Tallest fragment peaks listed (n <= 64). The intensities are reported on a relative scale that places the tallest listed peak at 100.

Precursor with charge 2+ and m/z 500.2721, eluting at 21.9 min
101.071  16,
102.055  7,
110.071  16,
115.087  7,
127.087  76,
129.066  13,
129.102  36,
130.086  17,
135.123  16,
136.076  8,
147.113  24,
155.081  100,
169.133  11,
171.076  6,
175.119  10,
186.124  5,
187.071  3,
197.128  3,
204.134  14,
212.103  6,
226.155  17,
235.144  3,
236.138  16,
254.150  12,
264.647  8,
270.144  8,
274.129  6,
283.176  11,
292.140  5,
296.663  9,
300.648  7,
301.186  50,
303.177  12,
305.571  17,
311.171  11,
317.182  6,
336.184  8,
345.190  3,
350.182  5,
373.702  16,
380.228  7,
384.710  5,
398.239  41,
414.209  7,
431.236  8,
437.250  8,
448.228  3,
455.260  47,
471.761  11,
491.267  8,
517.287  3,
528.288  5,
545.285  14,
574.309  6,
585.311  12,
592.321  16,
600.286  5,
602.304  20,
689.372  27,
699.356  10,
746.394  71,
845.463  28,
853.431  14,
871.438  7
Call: GPVGPHGPPGK
Confidence in the match: secure, 99%
PTMs: none
Mass error: -0.1 ppm
Bond coverage: 10 of 10
Species: Mus musculus
Order taken from the database: none
Peak annotations: 110.071 H immonium, 127.087 a2, 129.102 y1-H2O, 130.086 y1-NH3, 147.113 y1, 155.081 b2, 169.133 int(PV-CO), 186.124 y2-H2O, 197.128 int(PV), 204.134 y2, 226.155 a3, 236.138 b3-H2O, 254.150 b3, 283.176 y3-H2O, 292.140 int(GPH), 296.663 y6++, 301.186 y3, 311.171 b4, 345.190 y7++, 350.182 b8++, 373.702 y8++, 380.228 y4-H2O, 398.239 y4, 455.260 y5, 471.761 y10++, 491.267 precursor-H2O++, 517.287 a6, 545.285 b6, 574.309 a7, 592.321 y6, 602.304 b7, 689.372 y7, 699.356 b8, 746.394 y8, 845.463 y9, 853.431 b10

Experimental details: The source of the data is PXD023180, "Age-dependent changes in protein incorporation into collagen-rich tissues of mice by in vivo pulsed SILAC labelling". The sample analysed here came from Mus musculus. Conditions of this sample: treatment: pulsed SILAC heavy lysine diet. Proteins were proteolysed with trypsin. Spectra were acquired by HCD fragmentation.